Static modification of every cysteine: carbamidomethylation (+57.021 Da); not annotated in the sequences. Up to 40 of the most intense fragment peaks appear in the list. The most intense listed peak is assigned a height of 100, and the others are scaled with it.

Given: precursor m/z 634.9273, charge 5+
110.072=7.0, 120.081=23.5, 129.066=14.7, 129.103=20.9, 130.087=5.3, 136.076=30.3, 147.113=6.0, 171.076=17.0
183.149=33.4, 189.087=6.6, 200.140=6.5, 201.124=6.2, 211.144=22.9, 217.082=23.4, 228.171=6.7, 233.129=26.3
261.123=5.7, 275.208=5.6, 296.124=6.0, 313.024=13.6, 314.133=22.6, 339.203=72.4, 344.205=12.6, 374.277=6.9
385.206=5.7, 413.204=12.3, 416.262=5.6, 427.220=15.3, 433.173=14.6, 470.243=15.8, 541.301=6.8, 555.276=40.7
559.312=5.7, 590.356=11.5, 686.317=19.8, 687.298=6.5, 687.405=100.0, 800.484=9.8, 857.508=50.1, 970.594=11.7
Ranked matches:
  TDPIQMPYGDVLIHAGDFTELGLPSEVKK, very likely
Modified residues: none | Molecular formula: C143H224N34O45S | Precursor error: -0.1 ppm | Explained intensity: 92% | Backbone bonds with an ion: 13 of 28 | Protein's organism: Homo sapiens | Neutral mass: 3169.600 Da
Fragment ions:
110.072=7.0 (imm H), 120.081=23.5 (imm F), 129.066=14.7 (AG internal), 129.103=20.9 (y1-H2O), 130.087=5.3 (y1-NH3), 136.076=30.3 (imm Y), 147.113=6.0 (y1), 171.076=17.0 (n/a)
183.149=33.4 (PI-CO internal), 189.087=6.6 (a2), 200.140=6.5 (n/a), 201.124=6.2 (n/a), 211.144=22.9 (PI internal), 217.082=23.4 (b2), 228.171=6.7 (VK internal), 233.129=26.3 (PY-CO internal)
261.123=5.7 (PY internal), 275.208=5.6 (y2), 296.124=6.0 (b3-H2O), 313.024=13.6 (n/a), 314.133=22.6 (b3), 339.203=72.4 (PIQ internal), 344.205=12.6 (y6++), 374.277=6.9 (y3)
385.206=5.7 (GDVL internal), 413.204=12.3 (PSEV internal), 416.262=5.6 (n/a), 427.220=15.3 (b4), 433.173=14.6 (PYGD internal), 470.243=15.8 (PIQM internal), 541.301=6.8 (PSEVK internal), 555.276=40.7 (b5)
559.312=5.7 (n/a), 590.356=11.5 (y5), 686.317=19.8 (b6), 687.298=6.5 (n/a), 687.405=100.0 (y6), 800.484=9.8 (y7), 857.508=50.1 (y8), 970.594=11.7 (y9)

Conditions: Species: Homo sapiens. Enzyme: trypsin. Precursors were fragmented using HCD.